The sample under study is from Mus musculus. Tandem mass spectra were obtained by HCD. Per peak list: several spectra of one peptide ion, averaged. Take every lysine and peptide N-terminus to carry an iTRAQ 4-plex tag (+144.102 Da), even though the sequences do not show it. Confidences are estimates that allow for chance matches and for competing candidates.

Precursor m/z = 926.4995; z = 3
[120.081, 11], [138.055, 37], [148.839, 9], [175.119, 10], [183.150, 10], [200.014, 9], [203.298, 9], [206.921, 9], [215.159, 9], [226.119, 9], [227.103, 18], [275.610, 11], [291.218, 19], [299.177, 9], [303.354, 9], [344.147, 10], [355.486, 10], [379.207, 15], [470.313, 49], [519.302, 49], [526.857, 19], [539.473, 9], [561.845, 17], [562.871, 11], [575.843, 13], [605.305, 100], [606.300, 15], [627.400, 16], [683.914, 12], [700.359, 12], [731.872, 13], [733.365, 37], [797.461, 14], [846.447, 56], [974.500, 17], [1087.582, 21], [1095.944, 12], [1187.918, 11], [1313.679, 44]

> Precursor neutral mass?
2776.477 Da. Working: subtract the proton mass 1.00728 from the m/z, then multiply by 3.

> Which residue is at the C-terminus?
R = arginine.

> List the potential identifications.
#1 KVS[+79.9663]LLQIAENPELQLQPEGFR, firm, 99%

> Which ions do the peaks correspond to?
175.12: y1 | 379.21: y3 | 605.31: y5 | 733.37: y6 | 846.45: y7 | 974.50: y8 | 1087.58: y9 | 1313.68: y11 | 519.30: b6 2+ | 575.84: b7 2+ | 470.31: b6-H3PO4 2+ | 526.86: b7-H3PO4 2+ | 683.91: b10-H3PO4 2+ | 226.12: internal QP | 227.10: internal PE | 120.08: immonium F | 606.30: y5 iso1

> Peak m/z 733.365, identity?
m/z: 733.365 | Ion: y6 | Description: the last 6 residues (QPEGFR), charge 1+

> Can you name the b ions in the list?
b6 and b7.

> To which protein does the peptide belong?
Kelch domain-containing protein 7A (Klhdc7a, A2APT9), residues 359 to 379.

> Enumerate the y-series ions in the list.
y1, y3, y5, y6, y7, y8, y9 and y11.